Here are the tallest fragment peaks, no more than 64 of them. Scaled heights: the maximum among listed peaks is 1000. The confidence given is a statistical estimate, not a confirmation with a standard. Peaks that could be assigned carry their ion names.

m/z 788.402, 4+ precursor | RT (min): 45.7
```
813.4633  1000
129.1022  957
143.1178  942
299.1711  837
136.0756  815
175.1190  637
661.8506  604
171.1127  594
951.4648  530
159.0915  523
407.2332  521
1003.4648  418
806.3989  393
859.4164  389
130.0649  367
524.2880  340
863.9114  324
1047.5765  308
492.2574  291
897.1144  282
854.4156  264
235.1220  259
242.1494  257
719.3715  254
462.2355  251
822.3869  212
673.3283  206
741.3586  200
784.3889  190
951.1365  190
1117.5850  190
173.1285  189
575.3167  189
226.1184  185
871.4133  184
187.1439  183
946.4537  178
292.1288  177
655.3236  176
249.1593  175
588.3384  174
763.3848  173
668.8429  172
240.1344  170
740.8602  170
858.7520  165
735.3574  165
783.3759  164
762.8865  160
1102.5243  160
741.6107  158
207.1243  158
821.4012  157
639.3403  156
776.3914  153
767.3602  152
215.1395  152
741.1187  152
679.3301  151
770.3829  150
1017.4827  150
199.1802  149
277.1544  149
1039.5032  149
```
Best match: unassigned
Precursor neutral mass: 3149.579 Da

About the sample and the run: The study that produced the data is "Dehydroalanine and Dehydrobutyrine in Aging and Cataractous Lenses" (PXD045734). organism=Homo sapiens. Conditions of this sample: material: lens fiber cells; extract: urea-insoluble fraction; lens region: outer nucleus. Digestion protease: trypsin. Run on Q Exactive, fragmented with HCD.